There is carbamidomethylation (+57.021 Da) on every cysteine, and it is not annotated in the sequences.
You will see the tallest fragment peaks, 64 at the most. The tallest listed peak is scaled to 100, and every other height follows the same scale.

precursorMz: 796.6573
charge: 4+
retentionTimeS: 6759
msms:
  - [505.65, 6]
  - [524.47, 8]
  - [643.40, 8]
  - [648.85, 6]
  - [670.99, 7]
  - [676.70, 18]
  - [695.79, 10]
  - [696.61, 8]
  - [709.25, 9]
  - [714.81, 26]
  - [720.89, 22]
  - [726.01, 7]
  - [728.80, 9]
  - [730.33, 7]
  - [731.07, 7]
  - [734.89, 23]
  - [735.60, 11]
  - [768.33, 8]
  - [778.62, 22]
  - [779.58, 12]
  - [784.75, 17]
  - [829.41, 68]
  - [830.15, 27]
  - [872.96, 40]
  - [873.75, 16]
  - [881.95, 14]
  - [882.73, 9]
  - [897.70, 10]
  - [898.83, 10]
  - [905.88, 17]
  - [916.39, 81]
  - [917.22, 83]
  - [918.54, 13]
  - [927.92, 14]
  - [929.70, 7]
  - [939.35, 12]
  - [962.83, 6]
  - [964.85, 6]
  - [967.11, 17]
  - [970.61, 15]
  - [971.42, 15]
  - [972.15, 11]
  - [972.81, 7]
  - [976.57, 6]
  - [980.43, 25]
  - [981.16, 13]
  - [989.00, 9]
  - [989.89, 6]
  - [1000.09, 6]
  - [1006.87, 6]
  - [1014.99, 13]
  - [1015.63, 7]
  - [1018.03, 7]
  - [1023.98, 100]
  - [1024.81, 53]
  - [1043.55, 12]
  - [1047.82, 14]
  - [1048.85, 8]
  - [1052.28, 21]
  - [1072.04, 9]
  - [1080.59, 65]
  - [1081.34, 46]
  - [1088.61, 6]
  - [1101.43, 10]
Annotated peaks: no ion series assigned
Peptide: not identified
Measured neutral mass: 3182.600 Da

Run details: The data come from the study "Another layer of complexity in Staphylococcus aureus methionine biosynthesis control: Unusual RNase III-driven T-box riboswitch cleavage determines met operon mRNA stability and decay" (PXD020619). Sample origin: Staphylococcus aureus subsp. aureus str. Newman. Peptides were produced with trypsin as the protease. The peptide ions were fragmented by CID. Expect fragment mass errors of up to 0.5 m/z.